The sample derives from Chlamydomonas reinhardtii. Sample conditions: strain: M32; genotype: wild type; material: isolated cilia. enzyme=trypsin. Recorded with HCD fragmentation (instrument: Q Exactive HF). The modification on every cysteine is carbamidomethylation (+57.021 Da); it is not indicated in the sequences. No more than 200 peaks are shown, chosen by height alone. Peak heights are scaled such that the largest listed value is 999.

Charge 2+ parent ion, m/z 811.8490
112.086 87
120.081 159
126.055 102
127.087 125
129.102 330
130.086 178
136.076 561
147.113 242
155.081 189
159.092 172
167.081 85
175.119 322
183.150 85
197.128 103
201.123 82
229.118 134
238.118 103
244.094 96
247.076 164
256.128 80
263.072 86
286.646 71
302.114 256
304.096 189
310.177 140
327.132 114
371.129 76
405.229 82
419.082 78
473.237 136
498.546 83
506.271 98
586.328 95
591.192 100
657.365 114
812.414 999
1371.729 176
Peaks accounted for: y1 +K (147.11), y2 +Y (310.18), y3 +Y (473.24), y4 +L (586.33), b2 +MD (247.08), b3 +G (304.10), y1-H2O (129.10), y1-NH3 (130.09), int. DGA (244.09), Y immonium (136.08), W immonium (159.09)
Ranked matches:
1. MDGAM[Oxidation]DVWDLYYK (0.98)
Theoretical neutral mass: 1621.6793 Da
Precursor error: +2.6 ppm
Share of listed intensity explained: 37%
Backbone bonds with an ion: 6 of 12
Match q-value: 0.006
Neutral mass: 1621.683 Da
Order not shown by the fragments: M1-D2, A4-D9